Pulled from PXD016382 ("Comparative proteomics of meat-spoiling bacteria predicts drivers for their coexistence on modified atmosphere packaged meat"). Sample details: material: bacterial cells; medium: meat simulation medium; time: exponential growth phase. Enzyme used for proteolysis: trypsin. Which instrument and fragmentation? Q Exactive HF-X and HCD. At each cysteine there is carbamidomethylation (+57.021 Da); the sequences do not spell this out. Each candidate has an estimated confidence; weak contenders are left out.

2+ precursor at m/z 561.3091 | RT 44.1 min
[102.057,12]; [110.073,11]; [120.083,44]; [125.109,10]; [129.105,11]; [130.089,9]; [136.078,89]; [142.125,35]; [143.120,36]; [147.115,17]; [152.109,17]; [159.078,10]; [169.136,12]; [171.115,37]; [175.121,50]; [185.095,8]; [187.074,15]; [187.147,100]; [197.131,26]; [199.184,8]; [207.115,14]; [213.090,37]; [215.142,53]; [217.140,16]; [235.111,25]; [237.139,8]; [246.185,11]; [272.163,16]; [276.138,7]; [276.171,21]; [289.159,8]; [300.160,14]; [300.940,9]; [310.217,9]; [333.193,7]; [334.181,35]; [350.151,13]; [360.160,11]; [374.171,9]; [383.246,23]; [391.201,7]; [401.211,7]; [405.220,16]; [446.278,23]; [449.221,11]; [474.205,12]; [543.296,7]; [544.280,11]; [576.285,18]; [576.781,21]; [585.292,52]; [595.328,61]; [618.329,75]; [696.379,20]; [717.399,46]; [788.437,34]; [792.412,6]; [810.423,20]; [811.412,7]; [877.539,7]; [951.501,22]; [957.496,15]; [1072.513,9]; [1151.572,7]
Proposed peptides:
- GIYAVGDITGR 0.99
PTMs: none | Calculated mass: 1120.5877 Da | Backbone bonds with an ion: 7 of 10 | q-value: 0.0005
Fragment matches:
- 175.121: y1
- 333.193: y3
- 446.278: y4
- 618.329: y6
- 717.399: y7
- 788.437: y8
- 951.501: y9
- 171.115: b2
- 334.181: b3
- 405.220: b4
- 544.280: y5-NH3
- 543.296: b6-H2O
- 143.120: a2
- 272.163: int(ITG)
- 391.201: int(YAVG)
- 136.078: immonium Y
Probable second peptide in the scan: LTLGEPDFNTPDHVK, charge 3, m/z 561.63; its peaks: y1 147.115, b2 215.142, y2 246.185, y3 383.246, y5 595.328, y6 696.379, y7 810.423, y8 957.496